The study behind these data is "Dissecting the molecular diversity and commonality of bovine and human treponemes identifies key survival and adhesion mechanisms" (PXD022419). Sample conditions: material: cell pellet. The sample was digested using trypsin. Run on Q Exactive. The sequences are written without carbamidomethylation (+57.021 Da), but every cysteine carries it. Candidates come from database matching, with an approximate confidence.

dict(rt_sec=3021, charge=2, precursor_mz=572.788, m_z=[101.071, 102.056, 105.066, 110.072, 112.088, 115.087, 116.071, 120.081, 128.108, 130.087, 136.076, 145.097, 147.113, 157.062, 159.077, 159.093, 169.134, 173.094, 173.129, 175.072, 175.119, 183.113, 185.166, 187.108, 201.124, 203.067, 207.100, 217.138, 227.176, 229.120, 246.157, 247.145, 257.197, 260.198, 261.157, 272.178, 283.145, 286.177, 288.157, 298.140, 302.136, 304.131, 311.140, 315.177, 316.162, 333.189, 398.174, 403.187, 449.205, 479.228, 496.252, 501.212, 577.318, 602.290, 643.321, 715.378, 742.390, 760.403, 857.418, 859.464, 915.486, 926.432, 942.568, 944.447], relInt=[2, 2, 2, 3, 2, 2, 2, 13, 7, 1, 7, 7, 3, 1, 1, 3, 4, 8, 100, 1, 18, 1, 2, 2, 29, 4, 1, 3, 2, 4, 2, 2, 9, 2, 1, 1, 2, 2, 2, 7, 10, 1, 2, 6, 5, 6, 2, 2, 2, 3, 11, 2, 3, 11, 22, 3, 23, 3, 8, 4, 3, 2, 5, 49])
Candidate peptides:
1) SISDVFYSAR - high
PTMs: none; Molecular formula: C51H77N13O17; Theoretical neutral mass: 1143.5560 Da; Bond coverage: 8 of 9; Protein match: UDP-N-acetylenolpyruvoylglucosamine reductase (murB, A0A0B7GRS9)
Peak annotations: 112.09 [immonium R-NH3], 120.08 [immonium F], 136.08 [immonium Y], 159.08 [SA internal], 173.13 [a2], 175.07 [SD-CO internal], 175.12 [y1], 183.11 [b2-H2O], 201.12 [b2], 203.07 [SD internal], 246.16 [y2], 247.15 [VF internal], 283.15 [FY-CO internal], 288.16 [b3], 302.14 [SDV internal], 311.14 [FY internal], 315.18 [y3-H2O], 316.16 [y3-NH3], 333.19 [y3], 398.17 [FYS internal], 403.19 [b4], 449.21 [SDVF internal], 479.23 [y4-NH3], 496.25 [y4], 643.32 [y5], 742.39 [y6], 857.42 [y7], 926.43 [y8-H2O], 944.45 [y8]